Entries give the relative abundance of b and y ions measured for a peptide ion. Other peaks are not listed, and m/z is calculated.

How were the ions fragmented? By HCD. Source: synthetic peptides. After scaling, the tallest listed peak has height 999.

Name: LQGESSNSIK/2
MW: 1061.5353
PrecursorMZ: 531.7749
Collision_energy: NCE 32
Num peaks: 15
147.113 47 y(1)
242.150 239 b(2)
260.197 16 y(2)
299.171 29 b(3)
318.172 2 y(6)^2
347.229 37 y(3)
428.214 8 b(4)
461.272 29 y(4)
475.233 44 y(9)^2
515.246 2 b(5)
548.304 53 y(5)
635.336 155 y(6)
764.378 55 y(7)
821.400 999 y(8)
949.458 56 y(9)

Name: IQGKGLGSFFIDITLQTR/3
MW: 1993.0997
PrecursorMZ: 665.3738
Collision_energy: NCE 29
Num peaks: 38
175.119 59 y(1)
242.150 176 b(2)
276.167 104 y(2)
299.171 22 b(3)
309.682 10 y(5)^2
366.224 19 y(6)^2
371.216 9 b(8)^2
404.225 195 y(3)
427.266 8 b(4)
444.751 87 b(9)^2
480.280 20 y(8)^2
484.288 21 b(5)
517.309 338 y(4)
518.285 154 b(10)^2
553.814 7 y(9)^2
574.827 26 b(11)^2
597.372 50 b(6)
618.357 817 y(5)
632.340 208 b(12)^2
654.393 19 b(7)
670.864 6 y(11)^2
688.882 10 b(13)^2
731.441 381 y(6)
739.406 34 b(14)^2
741.425 70 b(8)
846.468 999 y(7)
848.475 82 y(15)^2
859.977 6 b(16)^2
876.986 77 y(16)^2
888.494 249 b(9)
941.015 18 y(17)^2
959.552 308 y(8)
1035.562 247 b(10)
1106.620 67 y(9)
1148.646 23 b(11)
1253.689 6 y(10)
1263.673 79 b(12)
1397.742 7 y(12)

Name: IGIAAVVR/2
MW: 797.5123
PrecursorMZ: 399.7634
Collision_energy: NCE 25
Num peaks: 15
171.113 181 b(2)
175.119 43 y(1)
258.169 5 y(5)^2
274.187 32 y(2)
284.197 112 b(3)
314.711 108 y(6)^2
343.221 1 y(7)^2
355.234 31 b(4)
373.256 104 y(3)
426.271 7 b(5)
444.293 423 y(4)
515.330 999 y(5)
525.340 4 b(6)
628.414 288 y(6)
685.436 910 y(7)

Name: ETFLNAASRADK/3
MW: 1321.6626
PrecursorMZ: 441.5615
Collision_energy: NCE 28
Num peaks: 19
147.113 109 y(1)
231.098 51 b(2)
262.140 21 y(2)
288.659 23 y(5)^2
324.177 123 y(6)^2
333.177 12 y(3)
359.696 356 y(7)^2
378.166 5 b(3)
416.717 999 y(8)^2
473.259 719 y(9)^2
489.278 16 y(4)
546.793 359 y(10)^2
576.310 129 y(5)
597.317 45 y(11)^2
605.293 9 b(5)
647.347 212 y(6)
718.384 127 y(7)
832.427 138 y(8)
945.511 14 y(9)

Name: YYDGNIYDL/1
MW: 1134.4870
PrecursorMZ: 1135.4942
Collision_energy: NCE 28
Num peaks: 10
247.129 31 y(2)
327.134 197 b(2)
410.192 86 y(3)
442.161 200 b(3)
499.182 61 b(4)
523.276 40 y(4)
613.225 539 b(5)
726.309 999 b(6)
889.373 162 b(7)
1004.400 139 b(8)

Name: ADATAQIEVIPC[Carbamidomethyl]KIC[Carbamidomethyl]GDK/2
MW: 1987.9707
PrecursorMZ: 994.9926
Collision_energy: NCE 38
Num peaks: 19
147.113 32 y(1)
187.071 97 b(2)
258.108 91 b(3)
262.140 17 y(2)
319.161 56 y(3)
359.156 157 b(4)
430.193 122 b(5)
479.192 334 y(4)
558.252 82 b(6)
592.276 183 y(5)
671.336 35 b(7)
720.371 109 y(6)
800.378 35 b(8)
880.402 70 y(7)
977.454 999 y(8)
1090.538 156 y(9)
1189.607 73 y(10)
1318.649 90 y(11)
1431.733 19 y(12)

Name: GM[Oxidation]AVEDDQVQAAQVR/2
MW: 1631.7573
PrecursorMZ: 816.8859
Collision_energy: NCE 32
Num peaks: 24
175.119 141 y(1)
205.064 541 b(2)
274.187 143 y(2)
276.101 953 b(3)
375.170 175 b(4)
402.246 243 y(3)
473.283 290 y(4)
504.212 44 b(5)
544.320 441 y(5)
619.239 19 b(6)
672.379 714 y(6)
679.339 5 y(12)^2
734.266 18 b(7)
771.447 367 y(7)
862.325 42 b(8)
899.506 313 y(8)
961.393 40 b(9)
1014.533 349 y(9)
1089.452 8 b(10)
1129.560 588 y(10)
1160.489 5 b(11)
1258.602 999 y(11)
1357.671 194 y(12)
1428.708 158 y(13)

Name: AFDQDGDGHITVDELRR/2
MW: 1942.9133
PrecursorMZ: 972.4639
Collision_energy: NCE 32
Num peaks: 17
175.119 245 y(1)
219.113 38 b(2)
444.304 35 y(3)
569.820 36 y(9)^2
573.347 228 y(4)
598.331 999 y(10)^2
684.355 750 y(12)^2
688.374 38 y(5)
741.868 47 y(13)^2
805.898 252 y(14)^2
888.490 63 y(7)
943.354 120 b(9)
1056.438 51 b(10)
1195.654 54 y(10)
1256.554 32 b(12)
1371.581 85 b(13)
1769.809 47 b(16)

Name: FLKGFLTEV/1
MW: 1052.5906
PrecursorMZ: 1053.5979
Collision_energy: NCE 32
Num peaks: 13
247.129 20 y(2)
261.160 174 b(2)
348.177 83 y(3)
389.255 122 b(3)
446.276 999 b(4)
461.261 21 y(4)
593.345 700 b(5)
608.329 28 y(5)
706.429 641 b(6)
793.445 627 y(7)
807.476 285 b(7)
906.529 49 y(8)
936.519 304 b(8)

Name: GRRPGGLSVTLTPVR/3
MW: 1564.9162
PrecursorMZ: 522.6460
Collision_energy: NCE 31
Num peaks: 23
175.119 999 y(1)
185.619 182 b(3)^2
186.124 78 y(3)^2
234.146 33 b(4)^2
291.167 69 b(6)^2
347.709 97 b(7)^2
370.231 48 b(3)
371.240 342 y(3)
391.225 226 b(8)^2
440.759 136 b(9)^2
472.288 487 y(4)
491.283 266 b(10)^2
547.825 296 b(11)^2
585.372 336 y(5)
598.349 799 b(12)^2
598.854 459 y(12)^2
646.875 91 b(13)^2
676.904 164 y(13)^2
686.420 707 y(6)
696.410 493 b(14)^2
785.488 183 y(7)
872.520 150 y(8)
1196.700 43 y(12)

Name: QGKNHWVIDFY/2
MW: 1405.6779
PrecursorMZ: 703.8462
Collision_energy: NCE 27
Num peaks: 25
182.081 452 y(1)
186.087 32 b(2)
283.146 30 b(5)^2
329.150 999 y(2)
376.185 199 b(6)^2
425.720 184 b(7)^2
444.177 140 y(3)
482.262 119 b(8)^2
539.775 639 b(9)^2
557.261 176 y(4)
565.284 127 b(5)
611.306 19 y(9)^2
613.309 361 b(10)^2
639.817 18 y(10)^2
656.329 31 y(5)
751.363 132 b(6)
842.408 28 y(6)
850.432 272 b(7)
963.516 251 b(8)
979.467 41 y(7)
1078.543 197 b(9)
1093.510 33 y(8)
1221.605 16 y(9)
1225.611 64 b(10)
1278.627 30 y(10)

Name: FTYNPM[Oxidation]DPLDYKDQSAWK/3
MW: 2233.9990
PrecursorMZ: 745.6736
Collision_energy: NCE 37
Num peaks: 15
147.113 999 y(1)
249.123 619 b(2)
333.192 596 y(2)
491.261 216 y(4)
513.256 148 y(8)^2
619.320 253 y(5)
675.838 419 y(11)^2
733.352 126 y(12)^2
734.347 653 y(6)
855.396 287 y(14)^2
862.442 218 y(7)
1025.505 420 y(8)
1140.532 263 y(9)
1253.616 182 y(10)
1350.669 643 y(11)